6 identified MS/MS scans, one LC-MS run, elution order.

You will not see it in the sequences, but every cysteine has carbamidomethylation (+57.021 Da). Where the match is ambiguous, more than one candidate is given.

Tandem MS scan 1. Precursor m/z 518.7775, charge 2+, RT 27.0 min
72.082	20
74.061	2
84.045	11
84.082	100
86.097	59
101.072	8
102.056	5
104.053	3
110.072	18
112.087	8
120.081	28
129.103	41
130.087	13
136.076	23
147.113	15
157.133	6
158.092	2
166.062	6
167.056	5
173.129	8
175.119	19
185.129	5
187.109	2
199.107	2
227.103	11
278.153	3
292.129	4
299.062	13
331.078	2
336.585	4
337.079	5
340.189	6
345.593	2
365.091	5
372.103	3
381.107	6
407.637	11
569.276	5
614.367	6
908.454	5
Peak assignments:
  147.11 y1 +K
  278.15 y2 +M
  569.28 y4 +YQ
  908.45 y7 +PEI
  129.10 y1-H2O
  130.09 y1-NH3
  340.19 internal PEI
  84.05 immonium E-H2O
  84.08 immonium K-NH3
  86.10 immonium L/I
  101.07 immonium Q
  102.06 immonium E
  104.05 immonium M
  136.08 immonium Y
First choice: KPEIYQMK
Probability: 0.98
Modifications: none; Theoretical neutral mass: 1035.5423 Da; Mass error: -1.8 ppm; Neutral mass: 1035.540 Da

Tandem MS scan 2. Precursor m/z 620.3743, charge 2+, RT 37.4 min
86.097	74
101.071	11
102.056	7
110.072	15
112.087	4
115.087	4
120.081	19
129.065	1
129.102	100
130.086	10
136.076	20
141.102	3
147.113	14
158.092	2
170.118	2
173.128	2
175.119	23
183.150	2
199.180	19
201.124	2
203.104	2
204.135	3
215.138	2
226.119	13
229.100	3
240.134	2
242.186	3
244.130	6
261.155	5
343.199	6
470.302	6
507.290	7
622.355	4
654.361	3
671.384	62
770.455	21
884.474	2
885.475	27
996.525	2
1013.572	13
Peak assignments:
  175.12 y1 +R
  671.38 y6
  770.46 y7 +V
  885.48 y8 +D
  1013.57 y9 +K
  507.29 y9^2
  470.30 b4
  158.09 y1-NH3
  654.36 y6-NH3
  199.18 a2
  226.12 internal PQ
  242.19 internal LK
  244.13 internal KD
  343.20 internal KDV
  86.10 immonium L/I
  101.07 immonium Q
  112.09 immonium R-NH3
First choice: LLKDVPQSALR
Probability: 0.99
Modifications: none; Theoretical neutral mass: 1238.7347 Da; Mass error: -0.5 ppm; Neutral mass: 1238.734 Da

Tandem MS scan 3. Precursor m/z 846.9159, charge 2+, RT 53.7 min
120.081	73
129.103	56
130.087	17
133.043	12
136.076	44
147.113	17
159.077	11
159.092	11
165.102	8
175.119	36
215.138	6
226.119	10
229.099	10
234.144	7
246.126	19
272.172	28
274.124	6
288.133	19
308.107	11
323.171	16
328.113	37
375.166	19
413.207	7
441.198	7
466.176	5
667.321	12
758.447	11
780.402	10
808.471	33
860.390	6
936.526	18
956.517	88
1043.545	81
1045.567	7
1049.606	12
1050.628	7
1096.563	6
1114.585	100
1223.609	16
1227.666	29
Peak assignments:
  175.12 y1 +R
  272.17 y2 +P
  956.52 y9
  1043.55 y10 +S
  1114.59 y11 +A
  1227.67 y12 +I
  159.08 b2 +AS
  466.18 b4 +FC
  288.13 b3-H2O
  246.13 internal CI-CO
  274.12 internal CI
  308.11 internal FC
  120.08 immonium F
  133.04 immonium C(cam)
First choice: ASFCIASPNSTTALPR
Probability: 0.90
Modifications: only the fixed ones; Theoretical neutral mass: 1691.8301 Da; Mass error: -7.6 ppm; Protein's organism: Arabidopsis thaliana; Neutral mass: 1691.817 Da

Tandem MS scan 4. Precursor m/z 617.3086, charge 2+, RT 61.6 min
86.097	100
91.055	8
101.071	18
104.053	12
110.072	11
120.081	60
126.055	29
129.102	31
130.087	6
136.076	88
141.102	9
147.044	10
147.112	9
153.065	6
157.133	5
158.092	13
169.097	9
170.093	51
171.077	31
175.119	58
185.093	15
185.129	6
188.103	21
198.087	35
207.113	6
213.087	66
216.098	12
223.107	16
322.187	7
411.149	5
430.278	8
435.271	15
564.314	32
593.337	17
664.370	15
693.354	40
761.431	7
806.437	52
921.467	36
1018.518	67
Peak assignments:
  175.12 y1 +R
  322.19 y2 +F
  435.27 y3 +I
  564.31 y4 +E
  693.35 y5 +E
  806.44 y6 +L
  921.47 y7 +D
  1018.52 y8 +P
  216.10 b2 +QS
  158.09 y1-NH3
  198.09 b2-H2O
  411.15 b4-NH3
  101.07 a1
  188.10 a2
  185.09 internal SP
  213.09 internal PD
  86.10 immonium L/I
  120.08 immonium F
First choice: QSPDLEEIFR
Probability: 0.99
Modifications: none; Theoretical neutral mass: 1232.6037 Da; Mass error: -0.9 ppm; Neutral mass: 1232.603 Da

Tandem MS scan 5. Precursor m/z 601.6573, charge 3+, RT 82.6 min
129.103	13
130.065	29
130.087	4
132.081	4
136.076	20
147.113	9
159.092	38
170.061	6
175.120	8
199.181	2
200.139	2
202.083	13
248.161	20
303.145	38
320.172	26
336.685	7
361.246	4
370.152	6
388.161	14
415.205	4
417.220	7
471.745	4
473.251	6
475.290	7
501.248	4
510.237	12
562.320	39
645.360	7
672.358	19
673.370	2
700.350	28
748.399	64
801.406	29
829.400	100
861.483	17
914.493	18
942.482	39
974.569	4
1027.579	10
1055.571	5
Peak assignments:
  147.11 y1 +K
  248.16 y2 +T
  361.25 y3 +I
  475.29 y4 +N
  562.32 y5 +S
  748.40 y6 +W
  861.48 y7 +L
  974.57 y8 +L
  320.17 b2 +YR
  417.22 b3 +P
  700.35 b5 +PW
  829.40 b6 +E
  415.21 b6^2
  942.48 b7 +L
  471.75 b7^2
  1055.57 b8 +L
  129.10 y1-H2O
  130.09 y1-NH3
  303.15 b2-NH3
  672.36 a5
  801.41 a6
  914.49 a7
  1027.58 a8
  202.08 internal SN
  370.15 internal WSN-H2O
  388.16 internal WSN
  501.25 internal LWSN
  510.24 internal PPWE
  136.08 immonium Y
  159.09 immonium W
First choice: YRPPWELLWSNITK
Probability: 0.99
Modifications: none; Theoretical neutral mass: 1801.9515 Da; Mass error: -0.8 ppm; Neutral mass: 1801.950 Da

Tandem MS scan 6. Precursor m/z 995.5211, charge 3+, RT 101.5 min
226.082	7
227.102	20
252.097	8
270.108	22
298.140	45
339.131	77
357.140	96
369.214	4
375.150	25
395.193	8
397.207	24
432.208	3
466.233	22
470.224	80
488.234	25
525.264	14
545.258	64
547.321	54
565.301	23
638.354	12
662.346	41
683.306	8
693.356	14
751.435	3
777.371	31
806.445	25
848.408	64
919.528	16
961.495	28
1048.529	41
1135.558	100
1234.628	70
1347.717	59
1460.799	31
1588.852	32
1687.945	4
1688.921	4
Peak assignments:
  547.32 y5
  662.35 y6 +D
  777.37 y7 +D
  848.41 y8 +A
  961.50 y9 +L
  1048.53 y10 +S
  1135.56 y11 +S
  1234.63 y12 +V
  1347.72 y13 +L
  1460.80 y14 +L
  1588.85 y15 +Q
  1687.95 y16 +V
  375.15 b4
  488.23 b5 +L
  545.26 b6 +G
  270.11 b3-H2O
  357.14 b4-H2O
  470.22 b5-H2O
  227.10 internal PE
  298.14 internal APE
  369.21 internal SIPA
  395.19 internal PAPE
  397.21 internal PEAV
  466.23 internal PAPEA
  525.26 internal PEAVQ
  565.30 internal PAPEAV
  638.35 internal PEAVQL
First choice: (ac)-ASSSLGSSIPAPEAVQLLVSSLADDSSVVR
Probability: 0.99
Modifications: acetylation on the N-terminus; Theoretical neutral mass: 2983.5350 Da; Mass error: +2.2 ppm; Neutral mass: 2983.541 Da

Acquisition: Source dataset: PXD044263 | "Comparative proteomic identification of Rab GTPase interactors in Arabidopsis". The sample was obtained from Arabidopsis thaliana. Sample details: strain: Col-0; material: roots; treatment: naphthyl acetic acid; dose: 5 µM; time: 3 days after treatment (17 days growth); medium: 0.3x Murashige and Skoog, 1% sucrose, liquid; extract: anti-GFP co-immunoprecipitation of crosslinked microsomes. Enzyme used for proteolysis: trypsin. The data come from Q Exactive.